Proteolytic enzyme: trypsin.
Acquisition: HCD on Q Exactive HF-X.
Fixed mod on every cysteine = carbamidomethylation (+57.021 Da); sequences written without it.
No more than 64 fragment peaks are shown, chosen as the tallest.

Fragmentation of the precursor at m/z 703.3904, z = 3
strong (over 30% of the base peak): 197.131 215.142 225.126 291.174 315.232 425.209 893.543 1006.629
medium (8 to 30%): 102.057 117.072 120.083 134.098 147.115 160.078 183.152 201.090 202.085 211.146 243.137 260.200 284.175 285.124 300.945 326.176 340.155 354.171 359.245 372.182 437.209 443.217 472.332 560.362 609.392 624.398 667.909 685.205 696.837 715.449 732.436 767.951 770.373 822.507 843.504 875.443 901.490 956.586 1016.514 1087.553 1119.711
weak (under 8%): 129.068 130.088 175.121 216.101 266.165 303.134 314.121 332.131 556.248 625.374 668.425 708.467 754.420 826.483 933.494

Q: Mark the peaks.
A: 102.06 -> a1 | 129.07 -> int. GA | 175.12 -> y1 | 201.09 -> int. EA | 215.14 -> a2 | 216.10 -> int. SGA | 225.13 -> b2-H2O | 243.14 -> b2 | 314.12 -> int. EAM-H2O | 332.13 -> int. EAM | 354.17 -> b3-H2O | 359.25 -> y3 | 372.18 -> b3 | 425.21 -> b4-H2O | 443.22 -> b4 | 472.33 -> y4 | 556.25 -> b5-H2O | 560.36 -> y10++ | 609.39 -> y5 | 667.91 -> y13++ | 708.47 -> y6 | 732.44 -> y14++ | 767.95 -> y15++ | 822.51 -> y7 | 893.54 -> y8 | 1006.63 -> y9 | 1119.71 -> y10

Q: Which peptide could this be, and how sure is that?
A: {"EIEAMAESGALLANVHIALR": "almost certain"}

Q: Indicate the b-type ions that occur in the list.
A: b2, b3 and b4.